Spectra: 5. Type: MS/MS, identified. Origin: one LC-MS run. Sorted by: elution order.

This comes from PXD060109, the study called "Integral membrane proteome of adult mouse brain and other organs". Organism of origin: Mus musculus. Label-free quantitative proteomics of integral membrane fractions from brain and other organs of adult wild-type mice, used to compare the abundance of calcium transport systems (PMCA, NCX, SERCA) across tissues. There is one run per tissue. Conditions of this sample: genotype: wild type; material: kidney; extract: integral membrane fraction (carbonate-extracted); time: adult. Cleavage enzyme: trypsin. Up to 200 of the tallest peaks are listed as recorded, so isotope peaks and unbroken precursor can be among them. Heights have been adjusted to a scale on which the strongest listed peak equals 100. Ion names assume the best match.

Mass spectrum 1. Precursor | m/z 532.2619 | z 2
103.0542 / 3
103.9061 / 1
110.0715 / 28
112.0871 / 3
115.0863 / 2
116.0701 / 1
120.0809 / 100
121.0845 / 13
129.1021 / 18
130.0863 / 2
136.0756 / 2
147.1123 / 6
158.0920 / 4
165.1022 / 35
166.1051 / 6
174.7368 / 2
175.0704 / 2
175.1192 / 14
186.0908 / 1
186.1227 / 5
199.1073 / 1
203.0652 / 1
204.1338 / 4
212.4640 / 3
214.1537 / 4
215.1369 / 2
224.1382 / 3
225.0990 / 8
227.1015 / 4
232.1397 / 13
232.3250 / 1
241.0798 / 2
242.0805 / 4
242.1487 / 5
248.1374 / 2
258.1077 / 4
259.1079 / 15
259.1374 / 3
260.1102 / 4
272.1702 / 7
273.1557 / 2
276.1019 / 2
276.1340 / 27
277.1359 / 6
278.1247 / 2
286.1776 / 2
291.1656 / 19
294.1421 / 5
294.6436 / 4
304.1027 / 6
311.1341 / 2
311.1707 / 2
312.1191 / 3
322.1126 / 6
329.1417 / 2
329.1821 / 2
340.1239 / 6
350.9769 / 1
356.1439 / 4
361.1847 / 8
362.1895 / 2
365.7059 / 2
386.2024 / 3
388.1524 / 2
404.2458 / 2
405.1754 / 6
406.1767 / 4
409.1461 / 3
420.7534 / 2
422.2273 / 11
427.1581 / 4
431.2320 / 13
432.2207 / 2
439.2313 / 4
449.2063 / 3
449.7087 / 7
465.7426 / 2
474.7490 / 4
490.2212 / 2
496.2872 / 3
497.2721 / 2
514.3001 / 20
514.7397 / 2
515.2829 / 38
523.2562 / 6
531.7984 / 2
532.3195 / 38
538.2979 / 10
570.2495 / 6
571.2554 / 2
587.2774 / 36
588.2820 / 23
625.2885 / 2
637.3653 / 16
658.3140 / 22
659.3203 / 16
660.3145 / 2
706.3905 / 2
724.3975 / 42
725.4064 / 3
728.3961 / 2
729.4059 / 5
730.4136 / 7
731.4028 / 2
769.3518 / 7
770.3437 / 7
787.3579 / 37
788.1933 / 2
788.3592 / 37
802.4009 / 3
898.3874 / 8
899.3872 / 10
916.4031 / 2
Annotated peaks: H immonium (110.0715); R-NH3 immonium (112.0871); Y immonium (136.0756); y1-NH3 (158.0920); a2 (175.0704); y1 (175.1192); b2 (203.0652); y2-NH3 (259.1374); SVV internal (286.1776); b3-H2O (322.1126); b3 (340.1239); b4-H2O (409.1461); y7-H2O^2 (422.2273); b4 (427.1581); y7^2 (431.2320); y3 (439.2313); y8-H2O^2 (465.7426); y8^2 (474.7490); precursor-H2O^2 (523.2562); y4 (538.2979); b6 (625.2885); y5 (637.3653); y6-H2O (706.3905); y6 (724.3975); y6 13C (725.4064); b7-H2O (770.3437); b7 (788.3592)
Best candidate: DSHSVVYTR (prob. 99%)

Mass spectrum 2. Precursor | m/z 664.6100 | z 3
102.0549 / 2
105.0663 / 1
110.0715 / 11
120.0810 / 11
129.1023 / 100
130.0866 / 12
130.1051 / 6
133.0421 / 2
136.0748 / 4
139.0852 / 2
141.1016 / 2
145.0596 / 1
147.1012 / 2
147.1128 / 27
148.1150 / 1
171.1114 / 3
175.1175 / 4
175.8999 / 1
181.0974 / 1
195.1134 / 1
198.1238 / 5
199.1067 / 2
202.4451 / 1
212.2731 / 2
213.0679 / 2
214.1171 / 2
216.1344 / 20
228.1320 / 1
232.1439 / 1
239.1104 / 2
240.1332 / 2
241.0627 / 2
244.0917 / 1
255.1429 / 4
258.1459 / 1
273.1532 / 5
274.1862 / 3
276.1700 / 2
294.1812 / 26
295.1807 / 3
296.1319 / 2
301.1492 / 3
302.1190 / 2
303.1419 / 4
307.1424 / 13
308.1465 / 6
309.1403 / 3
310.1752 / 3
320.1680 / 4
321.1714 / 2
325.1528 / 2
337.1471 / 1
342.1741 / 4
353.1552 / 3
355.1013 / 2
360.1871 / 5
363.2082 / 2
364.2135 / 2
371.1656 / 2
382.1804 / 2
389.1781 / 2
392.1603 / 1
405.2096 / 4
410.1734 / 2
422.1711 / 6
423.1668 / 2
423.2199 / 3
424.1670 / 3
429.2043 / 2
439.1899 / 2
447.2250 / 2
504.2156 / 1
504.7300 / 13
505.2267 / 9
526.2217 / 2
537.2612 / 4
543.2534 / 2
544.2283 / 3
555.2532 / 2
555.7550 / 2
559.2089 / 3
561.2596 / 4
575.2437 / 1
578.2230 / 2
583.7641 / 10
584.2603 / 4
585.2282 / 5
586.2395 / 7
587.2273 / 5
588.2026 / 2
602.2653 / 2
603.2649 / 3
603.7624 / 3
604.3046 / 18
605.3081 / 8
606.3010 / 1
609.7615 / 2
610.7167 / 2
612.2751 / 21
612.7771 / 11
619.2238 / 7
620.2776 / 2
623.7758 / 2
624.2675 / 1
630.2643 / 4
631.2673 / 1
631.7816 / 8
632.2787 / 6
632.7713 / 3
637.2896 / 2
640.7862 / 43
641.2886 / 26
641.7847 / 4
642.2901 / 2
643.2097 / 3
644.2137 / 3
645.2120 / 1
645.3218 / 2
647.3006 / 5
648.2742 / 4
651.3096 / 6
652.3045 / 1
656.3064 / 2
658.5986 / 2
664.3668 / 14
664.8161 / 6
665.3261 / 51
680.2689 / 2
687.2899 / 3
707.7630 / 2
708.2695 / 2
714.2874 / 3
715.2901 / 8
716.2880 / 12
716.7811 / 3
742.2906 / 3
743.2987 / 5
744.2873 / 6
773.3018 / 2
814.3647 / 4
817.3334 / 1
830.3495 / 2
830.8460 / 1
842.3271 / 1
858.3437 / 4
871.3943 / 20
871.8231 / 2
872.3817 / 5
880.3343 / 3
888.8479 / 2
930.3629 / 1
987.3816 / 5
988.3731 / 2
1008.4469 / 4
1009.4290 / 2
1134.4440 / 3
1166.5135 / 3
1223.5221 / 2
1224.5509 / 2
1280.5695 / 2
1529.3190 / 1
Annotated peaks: E immonium (102.0549); H immonium (110.0715); F immonium (120.0810); y1-H2O (129.1023); y1-NH3 (130.0866); y1-H2O 13C (130.1051); Y immonium (136.0748); GS internal (145.0596); y1 (147.1128); y1 13C (148.1150); b2-H2O (198.1238); b2-NH3 (199.1067); b2 (216.1344); NE internal (244.0917); b3-H2O (255.1429); b3 (273.1532); y2-H2O (276.1700); y2 (294.1812); b4-H2O (342.1741); GGTH internal (353.1552); b4 (360.1871); y3-H2O (405.2096); y3 (423.2199); b5-H2O (429.2043); b5 (447.2250); y8^2 (504.7300); y8^2 13C (505.2267); y4 (537.2612); b6-H2O (543.2534); b6-NH3 (544.2283); y9^2 (555.2532); y9^2 13C (555.7550); b6 (561.2596); y10-NH3^2 (575.2437); y10^2 (583.7641); y10^2 13C (584.2603); y11-H2O^2 (603.2649); y11-NH3^2 (603.7624); y11^2 (612.2751); y11^2 13C (612.7771); y12-H2O^2 (631.7816); y12-H2O^2 13C (632.2787); y12^2 (640.7862); y12^2 13C (641.2886); y12^2 13C2 (641.7847); y12^2 13C3 (642.2901); y5 (651.3096); precursor-H2O^3 (658.5986); y13-NH3^2 (707.7630); y13-NH3^2 13C (708.2695); y13^2 (716.2880); y14^2 (773.3018); y6 (814.3647); y7 (871.3943); y17-NH3^2 (880.3343); y17^2 (888.8479); y8 (1008.4469); y10 (1166.5135); y12 (1280.5695)
Best candidate: SKGSSNC[Trioxidation]GGGTHGYNNEFK (prob. 90%)

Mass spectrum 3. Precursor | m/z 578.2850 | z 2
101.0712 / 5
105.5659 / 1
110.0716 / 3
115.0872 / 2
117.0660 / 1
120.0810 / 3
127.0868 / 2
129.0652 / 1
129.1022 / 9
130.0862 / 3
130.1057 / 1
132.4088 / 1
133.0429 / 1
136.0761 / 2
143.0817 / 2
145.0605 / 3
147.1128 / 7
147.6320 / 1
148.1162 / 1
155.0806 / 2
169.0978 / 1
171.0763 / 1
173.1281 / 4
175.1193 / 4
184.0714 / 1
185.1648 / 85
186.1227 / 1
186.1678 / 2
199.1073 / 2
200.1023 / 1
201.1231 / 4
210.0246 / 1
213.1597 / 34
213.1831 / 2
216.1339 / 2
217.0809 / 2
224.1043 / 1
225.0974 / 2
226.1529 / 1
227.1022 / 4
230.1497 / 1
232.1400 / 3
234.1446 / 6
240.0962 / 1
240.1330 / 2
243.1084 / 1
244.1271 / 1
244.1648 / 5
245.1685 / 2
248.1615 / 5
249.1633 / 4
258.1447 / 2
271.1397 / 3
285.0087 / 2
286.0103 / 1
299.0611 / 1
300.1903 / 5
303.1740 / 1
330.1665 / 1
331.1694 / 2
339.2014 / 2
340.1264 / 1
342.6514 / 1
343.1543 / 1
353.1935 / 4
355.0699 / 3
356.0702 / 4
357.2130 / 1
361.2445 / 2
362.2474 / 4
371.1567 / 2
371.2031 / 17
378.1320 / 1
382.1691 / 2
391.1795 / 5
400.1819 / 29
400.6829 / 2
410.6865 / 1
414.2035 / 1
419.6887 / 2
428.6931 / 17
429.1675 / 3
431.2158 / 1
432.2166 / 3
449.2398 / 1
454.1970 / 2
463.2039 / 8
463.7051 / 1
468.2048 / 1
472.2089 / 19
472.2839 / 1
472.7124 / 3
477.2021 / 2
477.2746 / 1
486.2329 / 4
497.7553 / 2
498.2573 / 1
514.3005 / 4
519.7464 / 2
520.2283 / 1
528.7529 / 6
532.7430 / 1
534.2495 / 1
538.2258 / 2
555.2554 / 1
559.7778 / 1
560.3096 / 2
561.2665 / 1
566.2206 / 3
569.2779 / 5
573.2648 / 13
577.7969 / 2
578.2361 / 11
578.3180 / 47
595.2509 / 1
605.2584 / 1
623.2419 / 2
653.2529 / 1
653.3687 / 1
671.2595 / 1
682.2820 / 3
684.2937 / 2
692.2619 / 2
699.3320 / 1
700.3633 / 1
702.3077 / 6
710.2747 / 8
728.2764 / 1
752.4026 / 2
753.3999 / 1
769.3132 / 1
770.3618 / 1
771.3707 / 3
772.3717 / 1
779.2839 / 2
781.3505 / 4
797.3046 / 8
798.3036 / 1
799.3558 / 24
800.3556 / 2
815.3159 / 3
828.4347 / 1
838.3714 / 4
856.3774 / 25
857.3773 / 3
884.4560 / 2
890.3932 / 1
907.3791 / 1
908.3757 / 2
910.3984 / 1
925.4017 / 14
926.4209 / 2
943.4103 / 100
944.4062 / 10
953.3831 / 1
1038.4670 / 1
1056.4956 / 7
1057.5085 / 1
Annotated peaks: H immonium (110.0716); SG-CO internal (117.0660); GP-CO internal (127.0868); y1-H2O (129.1022); y1-NH3 (130.0862); y1-H2O 13C (130.1057); SG internal (145.0605); y1 (147.1128); y1 13C (148.1162); GP internal (155.0806); LS-CO internal (173.1281); a2 (185.1648); a2 13C (186.1678); PE-CO internal (199.1073); LS internal (201.1231); b2 (213.1597); y2-H2O (216.1339); ES internal (217.0809); HS internal (225.0974); PE internal (227.1022); y2 (234.1446); LSG-H2O internal (240.1330); LSG internal (258.1447); b3 (300.1903); b4-H2O (339.2014); SDH internal (340.1264); y6-H2O^2 (342.6514); y6-H2O^2 13C (343.1543); y3-H2O (353.1935); b4 (357.2130); SGPE internal (371.1567); y3 (371.2031); y7-H2O^2 (391.1795); y7^2 (400.1819); y7^2 13C (400.6829); y8-H2O^2 (419.6887); y8^2 (428.6931); y9-H2O^2 (463.2039); y9-H2O^2 13C (463.7051); y9^2 (472.2089); y9^2 13C (472.7124); y4 (486.2329); y10-H2O^2 (519.7464); y10^2 (528.7529); y5-H2O (555.2554); PESDH internal (566.2206); precursor-H2O^2 (569.2779); y5 (573.2648); PESDHS internal (653.2529); y6-H2O (684.2937); y6 (702.3077); y7-H2O (781.3505); y7 (799.3558); y7 13C (800.3556); y8-H2O (838.3714); y8 (856.3774); y8 13C (857.3773); y9-H2O (925.4017); y9 (943.4103); y9 13C (944.4062); y10 (1056.4956)
Best candidate: VLSGPESDHSK (prob. 99%)

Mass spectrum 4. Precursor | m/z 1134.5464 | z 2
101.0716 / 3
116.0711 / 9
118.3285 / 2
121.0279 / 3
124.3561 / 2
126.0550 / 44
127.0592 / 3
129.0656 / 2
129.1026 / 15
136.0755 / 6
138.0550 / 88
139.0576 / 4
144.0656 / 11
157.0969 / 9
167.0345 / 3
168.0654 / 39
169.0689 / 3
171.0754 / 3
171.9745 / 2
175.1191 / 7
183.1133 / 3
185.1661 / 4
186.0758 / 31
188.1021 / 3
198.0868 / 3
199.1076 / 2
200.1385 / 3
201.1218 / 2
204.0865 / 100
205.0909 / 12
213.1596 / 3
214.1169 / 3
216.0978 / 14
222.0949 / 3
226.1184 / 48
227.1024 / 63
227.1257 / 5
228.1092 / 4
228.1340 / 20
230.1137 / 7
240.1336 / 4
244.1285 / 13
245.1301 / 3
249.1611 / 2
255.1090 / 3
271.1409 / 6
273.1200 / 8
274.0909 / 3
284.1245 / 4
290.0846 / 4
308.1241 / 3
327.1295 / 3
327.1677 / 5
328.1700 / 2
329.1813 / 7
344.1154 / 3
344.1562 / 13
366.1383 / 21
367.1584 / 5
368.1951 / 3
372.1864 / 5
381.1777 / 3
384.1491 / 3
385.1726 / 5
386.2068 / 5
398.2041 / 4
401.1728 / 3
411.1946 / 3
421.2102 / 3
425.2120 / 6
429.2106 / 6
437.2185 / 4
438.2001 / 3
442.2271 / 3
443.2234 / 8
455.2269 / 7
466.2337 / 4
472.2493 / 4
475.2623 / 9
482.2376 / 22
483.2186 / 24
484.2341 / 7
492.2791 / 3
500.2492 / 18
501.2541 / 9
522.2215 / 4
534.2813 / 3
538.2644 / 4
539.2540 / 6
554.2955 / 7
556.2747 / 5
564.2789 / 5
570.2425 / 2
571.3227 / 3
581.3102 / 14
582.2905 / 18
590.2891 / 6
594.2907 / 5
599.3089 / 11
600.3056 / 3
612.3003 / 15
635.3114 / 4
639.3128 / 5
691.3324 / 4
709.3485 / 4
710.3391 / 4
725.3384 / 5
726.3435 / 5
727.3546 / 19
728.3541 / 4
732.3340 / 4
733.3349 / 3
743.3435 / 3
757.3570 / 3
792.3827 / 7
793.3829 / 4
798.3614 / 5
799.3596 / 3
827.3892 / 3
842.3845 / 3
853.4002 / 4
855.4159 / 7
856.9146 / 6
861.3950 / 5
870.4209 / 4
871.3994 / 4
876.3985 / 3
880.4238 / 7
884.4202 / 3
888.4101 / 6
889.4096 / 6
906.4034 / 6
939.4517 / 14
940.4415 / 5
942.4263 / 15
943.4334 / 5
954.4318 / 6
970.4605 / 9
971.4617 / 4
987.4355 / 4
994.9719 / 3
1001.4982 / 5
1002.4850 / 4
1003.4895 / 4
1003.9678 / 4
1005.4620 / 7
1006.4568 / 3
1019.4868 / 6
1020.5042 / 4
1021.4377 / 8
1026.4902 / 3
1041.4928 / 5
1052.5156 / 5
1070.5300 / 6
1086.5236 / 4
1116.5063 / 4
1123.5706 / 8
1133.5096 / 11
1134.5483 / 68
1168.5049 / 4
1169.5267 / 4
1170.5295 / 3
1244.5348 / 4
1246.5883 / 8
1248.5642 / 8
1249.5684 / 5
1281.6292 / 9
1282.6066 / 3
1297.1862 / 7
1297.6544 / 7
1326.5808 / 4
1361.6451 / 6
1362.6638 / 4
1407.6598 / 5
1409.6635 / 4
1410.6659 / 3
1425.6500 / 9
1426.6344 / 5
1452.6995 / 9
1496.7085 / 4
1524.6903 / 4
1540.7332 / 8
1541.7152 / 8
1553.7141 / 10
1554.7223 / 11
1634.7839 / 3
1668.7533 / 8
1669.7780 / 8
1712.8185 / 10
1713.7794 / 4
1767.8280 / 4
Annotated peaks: Q immonium (101.0716); y1 (116.0711); a2 (129.1026); Y immonium (136.0755); b2 (157.0969); y2-H2O (226.1184); y2-NH3 (227.1024); GAV internal (228.1340); TGA internal (230.1137); y2 (244.1285); y2 13C (245.1301); NTG-H2O internal (255.1090); b3 (271.1409); NTG internal (273.1200); PEG internal (284.1245); GSY internal (308.1241); TVQ internal (329.1813); NTGA internal (344.1562); b4 (372.1864); PEGT internal (385.1726); b5-H2O (411.1946); GSYI internal (421.2102); b5 (429.2106); a6 (472.2493); b6-H2O (482.2376); b6-NH3 (483.2186); y5-NH3 (484.2341); b6 (500.2492); b6 13C (501.2541); YDKD internal (522.2215); b7-H2O (581.3102); b7-NH3 (582.2905); b7 (599.3089); y6-H2O (612.3003); b8-NH3 (639.3128); y7-H2O (709.3485); y7-NH3 (710.3391); b9-NH3 (726.3435); y7 (727.3546); y7 13C (728.3541); y8 (842.3845); y16^2 (884.4202); b10-H2O (888.4101); b10-NH3 (889.4096); y18-H2O^2 (939.4517); b19-NH3^2 (954.4318); b11-H2O (1001.4982); b11-NH3 (1002.4850); b11-NH3 13C (1003.4895); b20-NH3^2 (1003.9678); y11 (1248.5642); y11 13C (1249.5684); y12 (1361.6451); b14-H2O (1407.6598); y13 (1524.6903); b15 (1540.7332); y15 (1668.7533); y16 (1767.8280)
Best candidate: GVNTGAVGSYIYDKDPEGTVQP via the M+1 peak (prob. 90%)

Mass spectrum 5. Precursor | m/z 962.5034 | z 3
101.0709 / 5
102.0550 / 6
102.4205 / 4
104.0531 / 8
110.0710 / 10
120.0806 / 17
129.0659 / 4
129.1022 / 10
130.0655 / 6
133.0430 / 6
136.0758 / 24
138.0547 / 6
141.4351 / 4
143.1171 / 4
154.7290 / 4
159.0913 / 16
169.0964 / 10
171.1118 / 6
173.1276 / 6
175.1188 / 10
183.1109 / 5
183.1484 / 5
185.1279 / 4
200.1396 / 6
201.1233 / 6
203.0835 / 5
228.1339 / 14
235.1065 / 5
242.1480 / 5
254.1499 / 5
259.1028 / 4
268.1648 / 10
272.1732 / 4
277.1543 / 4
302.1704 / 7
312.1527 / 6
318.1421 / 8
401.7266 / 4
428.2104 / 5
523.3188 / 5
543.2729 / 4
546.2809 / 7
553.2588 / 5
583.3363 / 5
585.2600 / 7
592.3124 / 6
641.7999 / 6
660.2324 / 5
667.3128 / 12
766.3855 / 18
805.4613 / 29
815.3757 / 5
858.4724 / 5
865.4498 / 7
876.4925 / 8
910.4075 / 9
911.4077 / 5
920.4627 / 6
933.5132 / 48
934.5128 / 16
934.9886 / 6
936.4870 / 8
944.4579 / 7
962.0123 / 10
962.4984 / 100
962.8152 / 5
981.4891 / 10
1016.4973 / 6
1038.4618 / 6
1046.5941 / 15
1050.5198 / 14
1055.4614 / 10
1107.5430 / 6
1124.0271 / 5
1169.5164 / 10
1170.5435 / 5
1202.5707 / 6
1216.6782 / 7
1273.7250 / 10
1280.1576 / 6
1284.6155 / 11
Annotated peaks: Q immonium (101.0709); E immonium (102.0550); M immonium (104.0531); C(cam) immonium (133.0430); Y immonium (136.0758); y1 (175.1188); IGG internal (228.1339); LGA internal (242.1480); b2 (277.1543); y7 (805.4613); y8 (876.4925); b8 (910.4075); b8 13C (911.4077); y9 (933.5132); y9 13C (934.5128); b9 (1038.4618); y10 (1046.5941); b10 (1169.5164); y13 (1273.7250)
Best candidate: IYC[Carbamidomethyl]GM[Oxidation]GLVQMIESIGGLLGAPLSGYLR via the M+1 peak (prob. 85%)